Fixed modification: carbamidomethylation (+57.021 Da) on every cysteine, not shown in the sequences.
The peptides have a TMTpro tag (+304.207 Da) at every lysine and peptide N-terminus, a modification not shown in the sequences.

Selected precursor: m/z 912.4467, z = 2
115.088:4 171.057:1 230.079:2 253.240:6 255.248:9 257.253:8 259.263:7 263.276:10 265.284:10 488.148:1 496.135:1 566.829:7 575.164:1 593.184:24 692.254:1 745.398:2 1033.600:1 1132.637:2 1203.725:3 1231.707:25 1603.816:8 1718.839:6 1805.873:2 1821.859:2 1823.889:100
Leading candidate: RVQQSSAAVPCDDS
Posterior probability: 0.90
Mods: only the fixed ones
Theoretical neutral mass: 1822.8804 Da
Precursor mass error: -0.9 ppm
Explained intensity: 69%
Backbone bonds with an ion: 5 of 13
Protein match: Armadillo-type fold containing protein (Tti2, A0A061IMU4)
Location: 496-509
Taxon: Cricetulus griseus
Neutral mass: 1822.879 Da
Peak labels: p at 1823.889, b9 at 1231.707, y5 at 593.184, b12 at 1603.816, b13 at 1718.839, b8 at 1132.637, y6 at 692.254, y4 at 496.135

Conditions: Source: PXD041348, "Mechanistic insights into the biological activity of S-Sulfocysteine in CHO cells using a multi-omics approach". Source organism: Cricetulus griseus. Recorded for this sample: run type: fraction series; strain: CHO-K1 GS; material: cells; extract: tryptic peptides, high pH reversed-phase fraction; fraction: fraction 1. enzyme=trypsin. MS/MS acquired on timsTOF Pro.